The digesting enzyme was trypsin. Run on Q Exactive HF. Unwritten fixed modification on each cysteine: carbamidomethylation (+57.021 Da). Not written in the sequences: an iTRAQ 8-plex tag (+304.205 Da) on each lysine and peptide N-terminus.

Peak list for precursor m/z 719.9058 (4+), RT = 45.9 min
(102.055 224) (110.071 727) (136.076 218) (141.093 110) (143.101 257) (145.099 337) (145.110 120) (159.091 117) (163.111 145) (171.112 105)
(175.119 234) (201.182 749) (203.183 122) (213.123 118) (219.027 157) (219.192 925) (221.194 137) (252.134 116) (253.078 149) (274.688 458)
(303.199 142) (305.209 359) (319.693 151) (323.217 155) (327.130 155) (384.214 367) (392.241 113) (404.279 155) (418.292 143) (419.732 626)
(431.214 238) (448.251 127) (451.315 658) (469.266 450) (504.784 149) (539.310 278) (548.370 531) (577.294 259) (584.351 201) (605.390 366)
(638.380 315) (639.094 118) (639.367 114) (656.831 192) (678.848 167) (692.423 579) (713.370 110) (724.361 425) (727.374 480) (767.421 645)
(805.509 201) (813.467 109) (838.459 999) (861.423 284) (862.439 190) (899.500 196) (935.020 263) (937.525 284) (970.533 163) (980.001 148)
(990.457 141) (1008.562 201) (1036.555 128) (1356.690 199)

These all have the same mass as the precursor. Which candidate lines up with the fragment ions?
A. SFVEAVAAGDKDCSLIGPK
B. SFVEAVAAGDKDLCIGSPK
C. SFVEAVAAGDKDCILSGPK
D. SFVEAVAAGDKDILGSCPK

C fits best. The b and y ions that match come to 17 for A, 17 for B, 20 for C and 14 for D.

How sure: 99%
Explained peaks: 102.055 = imm E, 274.688 = y2^2, 303.199 = y3^2, 305.209 = intact tag, 392.241 = b1, 451.315 = y1, 539.310 = b2, 548.370 = y2, 605.390 = y3, 638.380 = b3, 692.423 = y4, 767.421 = b4, 805.509 = y5, 813.467 = y9^2, 838.459 = b5, 899.500 = y11^2, 935.020 = y12^2, 937.525 = b6, 970.533 = y13^2, 980.001 = b13^2, 1008.562 = b7, 1036.555 = b14^2